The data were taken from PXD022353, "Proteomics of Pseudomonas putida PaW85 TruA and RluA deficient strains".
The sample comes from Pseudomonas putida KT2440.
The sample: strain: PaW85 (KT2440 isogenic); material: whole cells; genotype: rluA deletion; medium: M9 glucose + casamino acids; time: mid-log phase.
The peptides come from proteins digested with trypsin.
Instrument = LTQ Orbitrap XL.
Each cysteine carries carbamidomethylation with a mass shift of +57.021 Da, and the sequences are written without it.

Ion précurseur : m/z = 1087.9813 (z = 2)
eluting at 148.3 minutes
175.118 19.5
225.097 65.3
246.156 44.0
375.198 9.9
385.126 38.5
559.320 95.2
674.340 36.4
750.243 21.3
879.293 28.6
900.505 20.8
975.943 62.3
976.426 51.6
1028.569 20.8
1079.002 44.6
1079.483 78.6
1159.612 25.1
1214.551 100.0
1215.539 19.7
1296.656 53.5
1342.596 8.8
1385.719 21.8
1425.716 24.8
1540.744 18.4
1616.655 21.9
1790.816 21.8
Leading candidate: SHCSYDEHMQLIDAIEAR, likely, 75%; alternatively SHCSYDEHMQLIDALEAR, long shot, 25%
Mass alone cannot separate the I and L versions.
Assigned peaks (first sequence): y(1) at 175.12, y(2) at 246.16, y(3) at 375.20, y(5) at 559.32, y(6) at 674.34, y(8) at 900.51, y(9) at 1028.57, y(10) at 1159.61, y(11) at 1296.66, y(12) at 1425.72, y(13) at 1540.74, y(15) at 1790.82, y(16)^2 at 975.94, b(2) at 225.10, b(3) at 385.13, b(6) at 750.24, b(7) at 879.29, b(13) at 1616.66, prec-17^2 at 1079.48